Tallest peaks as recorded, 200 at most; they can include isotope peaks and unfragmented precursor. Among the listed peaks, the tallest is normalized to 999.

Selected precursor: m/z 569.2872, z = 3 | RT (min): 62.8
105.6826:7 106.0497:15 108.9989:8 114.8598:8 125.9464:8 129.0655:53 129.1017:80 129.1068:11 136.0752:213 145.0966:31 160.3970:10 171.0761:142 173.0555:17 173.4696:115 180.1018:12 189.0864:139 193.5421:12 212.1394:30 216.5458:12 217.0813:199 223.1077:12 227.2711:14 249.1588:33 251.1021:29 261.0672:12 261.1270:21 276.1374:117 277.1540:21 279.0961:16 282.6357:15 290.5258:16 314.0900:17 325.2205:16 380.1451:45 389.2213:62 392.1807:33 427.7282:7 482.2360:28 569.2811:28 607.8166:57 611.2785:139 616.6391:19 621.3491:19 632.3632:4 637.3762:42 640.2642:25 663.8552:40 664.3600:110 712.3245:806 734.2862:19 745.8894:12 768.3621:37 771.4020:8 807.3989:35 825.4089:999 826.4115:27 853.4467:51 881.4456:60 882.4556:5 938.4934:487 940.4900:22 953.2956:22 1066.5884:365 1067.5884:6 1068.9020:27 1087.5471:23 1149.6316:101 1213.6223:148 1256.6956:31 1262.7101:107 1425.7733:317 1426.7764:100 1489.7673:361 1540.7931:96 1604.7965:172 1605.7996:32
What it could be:
1. TDYLM(ox)KILTERGYS [high, 99%]
Mods: oxidation on M5
Formula: C75H120N18O25S
Calculated mass: 1704.8393 Da
Error: +0.3 ppm
Share of listed intensity explained: 83%
Backbone bonds with an ion: 11 of 13
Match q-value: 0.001
Precursor neutral mass: 1704.840 Da
Ions assigned: 106.05: y1, 136.08: immonium Y, 189.09: a2, 217.08: b2, 249.16: internal YL-CO, 251.10: y2-H2O, 261.13: internal LM(ox), 276.14: internal M(ox)K, 277.15: internal YL, 279.10: internal DY, 380.15: b3, 389.22: internal LM(ox)K, 392.18: internal DYL, 482.24: y4, 611.28: y5, 640.26: b5, 663.86: y11^2+, 712.32: y6, 768.36: b6, 807.40: y7-H2O, 825.41: y7, 826.41: y7 isotope, 853.45: a7, 881.45: b7, 882.46: b7 isotope, 938.49: y8, 1066.59: y9, 1067.59: y9 isotope, 1149.63: y10-CH4SO, 1213.62: y10, 1262.71: y11-CH4SO, 1425.77: y12-CH4SO, 1426.78: y12-CH4SO isotope, 1489.77: y12, 1540.79: y13-CH4SO, 1604.80: y13, 1605.80: y13 isotope

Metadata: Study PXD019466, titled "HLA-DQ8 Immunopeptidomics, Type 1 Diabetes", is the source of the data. The material is from Homo sapiens. Sample details: material: B lymphoblastoid cells (EBV-transformed), HLA-DQ8 immunopurified peptides; extract: anti-HLA-DQ immunoaffinity, acid elution. Enzyme field: none; sample not digested. The mass spectrometer used for acquisition was Orbitrap Fusion.